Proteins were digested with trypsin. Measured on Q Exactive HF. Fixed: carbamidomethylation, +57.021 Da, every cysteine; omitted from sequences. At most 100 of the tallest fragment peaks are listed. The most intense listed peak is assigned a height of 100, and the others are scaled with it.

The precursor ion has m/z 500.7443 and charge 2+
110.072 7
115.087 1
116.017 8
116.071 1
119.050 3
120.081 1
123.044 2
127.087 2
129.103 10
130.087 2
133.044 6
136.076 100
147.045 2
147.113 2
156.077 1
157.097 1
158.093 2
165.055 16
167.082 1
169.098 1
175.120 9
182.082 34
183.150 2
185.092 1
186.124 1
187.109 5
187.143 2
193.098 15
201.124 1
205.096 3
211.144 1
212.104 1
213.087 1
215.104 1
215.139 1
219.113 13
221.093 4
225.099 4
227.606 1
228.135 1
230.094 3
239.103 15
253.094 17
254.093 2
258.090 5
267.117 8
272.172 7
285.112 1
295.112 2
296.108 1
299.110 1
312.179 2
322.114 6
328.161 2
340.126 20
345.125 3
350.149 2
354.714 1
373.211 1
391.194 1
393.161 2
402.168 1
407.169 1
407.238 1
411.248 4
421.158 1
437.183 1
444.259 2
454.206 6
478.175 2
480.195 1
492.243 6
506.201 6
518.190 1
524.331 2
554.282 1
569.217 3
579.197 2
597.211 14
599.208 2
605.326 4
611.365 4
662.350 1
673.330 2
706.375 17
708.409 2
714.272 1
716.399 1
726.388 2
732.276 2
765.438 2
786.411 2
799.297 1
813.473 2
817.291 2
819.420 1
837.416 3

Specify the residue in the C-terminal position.
Arginine, written R.

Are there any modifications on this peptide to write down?
None to report.

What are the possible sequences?
YMTITSER (confidence 99%)

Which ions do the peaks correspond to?
175.120 [y1] | 391.194 [y3] | 492.243 [y4] | 605.326 [y5] | 706.375 [y6] | 837.416 [y7] | 295.112 [b2] | 158.093 [y1-NH3] | 267.117 [a2] | 136.076 [imm. Y]
Probably co-isolated: QEYDEAGPSIVHR (3+), giving 312.179 [y2] | 411.248 [y3] | 524.331 [y4] | 611.365 [y5] | 765.438 [y7]